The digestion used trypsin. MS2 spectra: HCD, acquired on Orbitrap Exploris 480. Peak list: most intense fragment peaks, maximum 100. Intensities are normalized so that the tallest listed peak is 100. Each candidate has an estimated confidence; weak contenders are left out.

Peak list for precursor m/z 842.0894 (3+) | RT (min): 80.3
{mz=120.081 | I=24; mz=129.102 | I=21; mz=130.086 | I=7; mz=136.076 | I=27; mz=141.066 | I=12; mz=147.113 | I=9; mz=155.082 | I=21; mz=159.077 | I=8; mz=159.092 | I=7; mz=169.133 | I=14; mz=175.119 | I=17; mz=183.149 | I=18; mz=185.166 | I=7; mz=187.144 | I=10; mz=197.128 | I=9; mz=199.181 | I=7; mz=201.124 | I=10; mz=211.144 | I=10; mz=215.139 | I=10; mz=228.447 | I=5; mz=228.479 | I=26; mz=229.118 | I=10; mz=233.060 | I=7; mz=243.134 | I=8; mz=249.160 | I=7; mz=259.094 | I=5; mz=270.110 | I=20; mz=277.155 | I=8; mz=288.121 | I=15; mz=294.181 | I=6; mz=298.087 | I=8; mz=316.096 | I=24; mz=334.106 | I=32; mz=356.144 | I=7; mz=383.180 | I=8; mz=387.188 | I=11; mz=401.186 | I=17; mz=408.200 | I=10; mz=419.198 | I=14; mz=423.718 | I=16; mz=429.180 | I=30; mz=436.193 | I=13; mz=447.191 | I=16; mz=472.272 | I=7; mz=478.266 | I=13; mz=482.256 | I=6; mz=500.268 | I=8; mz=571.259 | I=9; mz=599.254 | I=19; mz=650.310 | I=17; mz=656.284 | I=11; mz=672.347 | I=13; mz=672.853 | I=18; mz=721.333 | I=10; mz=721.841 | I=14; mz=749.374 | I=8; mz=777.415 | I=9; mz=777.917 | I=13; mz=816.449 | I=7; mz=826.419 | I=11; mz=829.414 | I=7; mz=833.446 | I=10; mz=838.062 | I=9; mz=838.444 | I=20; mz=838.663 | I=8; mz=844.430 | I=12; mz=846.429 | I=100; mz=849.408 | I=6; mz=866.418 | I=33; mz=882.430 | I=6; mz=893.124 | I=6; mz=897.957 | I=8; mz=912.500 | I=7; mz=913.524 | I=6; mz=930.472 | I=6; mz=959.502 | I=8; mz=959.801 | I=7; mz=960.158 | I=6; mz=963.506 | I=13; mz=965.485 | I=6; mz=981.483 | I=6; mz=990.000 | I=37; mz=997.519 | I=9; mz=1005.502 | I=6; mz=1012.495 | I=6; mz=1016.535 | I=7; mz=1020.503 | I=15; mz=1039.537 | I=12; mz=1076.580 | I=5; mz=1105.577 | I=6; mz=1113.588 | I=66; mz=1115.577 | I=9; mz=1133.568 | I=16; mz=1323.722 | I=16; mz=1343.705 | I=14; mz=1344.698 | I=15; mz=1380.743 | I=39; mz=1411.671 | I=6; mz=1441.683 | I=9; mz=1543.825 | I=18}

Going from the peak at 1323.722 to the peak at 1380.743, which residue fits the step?
The gap equals 57.021 and corresponds to glycine (G), which has a residue mass of 57.021.

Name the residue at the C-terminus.
Arginine, symbol R.

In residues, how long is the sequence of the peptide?
23 residues in total.

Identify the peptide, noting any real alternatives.
1) ECTIVPSNHYGPIPGIPVGTMWR: 99%

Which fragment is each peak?
136.076 imm Y; 159.092 imm W; 175.119 y1; 233.060 b2; 316.096 b3-H2O; 334.106 b3; 419.198 a4; 423.718 y7^2; 429.180 b4-H2O; 436.193 int PSNH; 447.191 b4; 599.254 int PSNHY; 650.310 y5; 749.374 y6; 846.429 y7; 897.957 y16^2; 981.483 y18-NH3^2; 990.000 y18^2; 1016.535 y9; 1039.537 y19^2; 1113.588 y10; 1323.722 y12; 1380.743 y13; 1411.671 b13

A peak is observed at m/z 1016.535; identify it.
Assignment for m/z 1016.535: y9, i.e. the last 9 residues (GIPVGTMWR), charge 1+.

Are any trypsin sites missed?
There are none.

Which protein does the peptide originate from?
E3 ubiquitin-protein ligase UHRF1 (UHRF1, Q96T88), residues 409 to 431.

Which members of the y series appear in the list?
y1, y5, y6, y7, y9, y10, y12, y13, y16, y18 and y19.